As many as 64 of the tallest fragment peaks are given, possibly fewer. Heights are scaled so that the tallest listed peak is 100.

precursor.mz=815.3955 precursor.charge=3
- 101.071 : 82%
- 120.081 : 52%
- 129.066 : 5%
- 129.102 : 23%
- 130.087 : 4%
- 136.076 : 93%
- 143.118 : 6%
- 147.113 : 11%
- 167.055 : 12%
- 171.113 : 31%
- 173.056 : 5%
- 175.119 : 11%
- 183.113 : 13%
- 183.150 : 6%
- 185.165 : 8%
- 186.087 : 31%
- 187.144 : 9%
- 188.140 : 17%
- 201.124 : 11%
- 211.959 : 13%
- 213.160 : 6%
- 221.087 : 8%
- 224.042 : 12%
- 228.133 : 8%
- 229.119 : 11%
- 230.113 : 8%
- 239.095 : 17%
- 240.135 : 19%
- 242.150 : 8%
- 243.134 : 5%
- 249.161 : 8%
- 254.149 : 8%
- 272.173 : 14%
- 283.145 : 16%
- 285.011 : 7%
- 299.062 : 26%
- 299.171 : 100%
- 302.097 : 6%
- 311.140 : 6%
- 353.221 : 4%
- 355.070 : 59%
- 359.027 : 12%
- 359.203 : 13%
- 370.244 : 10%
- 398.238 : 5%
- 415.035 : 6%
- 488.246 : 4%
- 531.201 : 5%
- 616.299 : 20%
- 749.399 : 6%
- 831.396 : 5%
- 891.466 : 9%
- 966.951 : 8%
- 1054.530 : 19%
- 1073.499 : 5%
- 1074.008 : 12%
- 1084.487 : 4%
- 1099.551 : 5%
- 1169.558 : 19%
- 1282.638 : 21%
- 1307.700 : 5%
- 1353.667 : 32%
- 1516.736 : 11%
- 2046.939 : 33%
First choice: LGQVNGETQ(deam)YALDYFKQESPR - 0.50 or LGQVN(deam)GETQYALDYFKQESPR - 0.45
Protein: Manganese-dependent inorganic pyrophosphatase (ppaC, P37487)
Position in protein: 39-59
Protein's organism: Bacillus subtilis
Observed mass: 2443.165 Da
Explained peaks for the leading candidate: imm. Q 101.071; imm. F 120.081; imm. Y 136.076; a2 143.118; b2 171.113; y1 175.119; internal GQ 186.087; internal LD-CO 201.124; internal QV 228.133; internal LD 229.119; y2 272.173; internal YF-CO 283.145; b3 299.171; internal YF 311.140; y3 359.203; a4 370.244; b4 398.238; y4 488.246; y5 616.299; y7 891.466; y16 2+ 966.951; y8 1054.530; y18 2+ 1073.499; y18 2+ M+1 1074.008; y9 1169.558; y10 1282.638; y11 1353.667; y12 1516.736; y17 2046.939

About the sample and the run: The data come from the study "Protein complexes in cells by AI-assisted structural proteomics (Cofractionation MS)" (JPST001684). Sample: Bacillus subtilis subsp. subtilis str. 168. Sample details: strain: 168. The protease here was trypsin. Spectra from Q Exactive.